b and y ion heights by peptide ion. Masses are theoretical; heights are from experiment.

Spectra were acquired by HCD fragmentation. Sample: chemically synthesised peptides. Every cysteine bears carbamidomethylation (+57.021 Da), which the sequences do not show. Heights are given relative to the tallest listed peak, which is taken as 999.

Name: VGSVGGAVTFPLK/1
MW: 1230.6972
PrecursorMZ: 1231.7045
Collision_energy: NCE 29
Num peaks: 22
147.113 65 y1+
244.129 15 b3+
260.197 31 y2+
343.198 29 b4+
357.250 791 y3+
400.219 24 b5+
457.241 25 b6+
504.318 789 y4+
528.278 403 b7+
605.366 999 y5+
627.346 228 b8+
704.434 322 y6+
728.394 224 b9+
775.471 94 y7+
832.493 157 y8+
875.462 502 b10+
889.514 324 y9+
972.515 79 b11+
988.583 98 y10+
1075.615 123 y11+
1085.599 91 b12+
1132.636 68 y12+

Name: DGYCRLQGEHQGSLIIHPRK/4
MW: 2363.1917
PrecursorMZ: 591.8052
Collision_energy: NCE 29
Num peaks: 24
147.113 671 y1+
173.056 63 b2+
269.166 283 y4++
325.708 193 y5++
382.250 85 y6++
400.267 999 y3+
429.254 214 y11+++
491.276 74 y13+++
510.819 168 y9++
537.326 594 y4+
574.849 162 y10++
608.762 157 b10++
643.378 143 y11++
650.410 404 y5+
655.651 113 b17+++
677.034 219 y17+++
731.388 89 y18+++
736.410 180 y13++
744.818 288 b13++
801.360 498 b14++
857.902 511 b15++
893.393 98 b7+
914.444 263 b16++
1079.458 123 b9+

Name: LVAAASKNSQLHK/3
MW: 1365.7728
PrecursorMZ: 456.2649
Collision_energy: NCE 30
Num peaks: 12
147.113 93 y1+
213.160 239 b2+
284.172 93 y2+
471.262 89 y8++
506.780 151 y9++
542.299 213 y10++
577.817 999 y11++
612.346 39 y5+
627.352 174 y12++
726.389 80 y6+
941.516 67 y8+
1012.553 46 y9+

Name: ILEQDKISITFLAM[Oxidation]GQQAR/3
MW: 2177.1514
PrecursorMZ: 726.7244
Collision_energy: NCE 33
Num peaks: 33
175.119 162 y1+
227.175 349 b2+
246.156 138 y2+
353.669 83 y6++
356.218 81 b3+
374.215 159 y3+
389.187 112 y7++
445.729 73 y8++
484.277 51 b4+
502.273 122 y4+
519.263 24 y9++
559.295 921 y5+
571.327 87 b10++
599.304 84 b5+
644.861 60 b11++
706.330 622 y6+
727.398 215 b6+
777.367 999 y7+
790.435 17 y14++
810.439 29 b14++
840.483 160 b7+
890.451 382 y8+
902.979 14 b16++
927.515 158 b8+
976.499 40 y17++
1037.520 181 y9+
1040.599 66 b9+
1138.567 82 y10+
1141.646 124 b10+
1251.651 17 y11+
1288.715 84 b11+
1338.683 59 y12+
1451.767 19 y13+

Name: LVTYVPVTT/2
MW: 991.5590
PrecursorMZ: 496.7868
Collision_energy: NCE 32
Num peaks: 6
120.066 999 y1+
213.160 187 b2+
221.113 293 y2+
314.207 82 b3+
417.234 216 y4+
477.271 141 b4+

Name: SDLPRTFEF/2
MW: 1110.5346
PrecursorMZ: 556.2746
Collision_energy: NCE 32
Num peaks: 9
166.086 999 y1+
203.066 373 b2+
316.150 64 b3+
670.352 59 b6+
699.346 75 y5+
796.399 565 y6+
817.420 94 b7+
909.483 70 y7+
946.463 76 b8+

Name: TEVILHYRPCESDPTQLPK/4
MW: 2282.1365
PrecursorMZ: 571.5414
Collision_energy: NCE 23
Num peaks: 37
147.113 28 y1+
231.098 356 b2+
244.166 137 y2+
330.166 41 b3+
342.208 379 y6++
347.200 25 b6++
357.250 50 y3+
399.721 16 y7++
443.250 22 b4+
466.899 25 b11+++
485.308 123 y4+
495.910 30 b12+++
506.782 14 b8++
534.252 315 b13+++
576.611 31 y14+++
586.356 77 y5+
600.286 31 b15+++
614.305 49 y15+++
636.300 28 y11++
642.972 23 b16+++
652.000 78 y16+++
680.667 12 b17+++
683.409 230 y6+
685.023 999 y17+++
699.845 25 b11++
714.351 42 y12++
728.037 213 y18+++
743.361 39 b12++
795.883 47 y13++
798.436 23 y7+
800.875 336 b13++
849.401 23 b14++
864.412 16 y14++
885.468 12 y8+
899.925 12 b15++
920.954 22 y15++
963.954 19 b16++

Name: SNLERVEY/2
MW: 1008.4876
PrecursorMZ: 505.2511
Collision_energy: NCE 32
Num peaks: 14
182.081 407 y1+
202.082 644 b2+
300.659 19 b5++
311.124 15 y2+
315.166 55 b3+
404.714 15 y6++
444.209 13 b4+
566.293 341 y4+
600.310 136 b5+
695.336 718 y5+
699.378 99 b6+
808.420 999 y6+
828.421 280 b7+
922.463 61 y7+

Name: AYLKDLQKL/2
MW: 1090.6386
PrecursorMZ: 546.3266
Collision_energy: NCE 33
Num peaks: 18
132.102 76 y1+
235.108 999 b2+
260.197 651 y2+
348.192 147 b3+
372.734 164 y6++
388.255 94 y3+
429.276 299 y7++
476.287 32 b4+
501.340 107 y4+
510.808 166 y8++
591.314 276 b5+
616.366 330 y5+
704.398 333 b6+
744.461 759 y6+
832.456 286 b7+
857.545 605 y7+
960.551 32 b8+
1020.609 57 y8+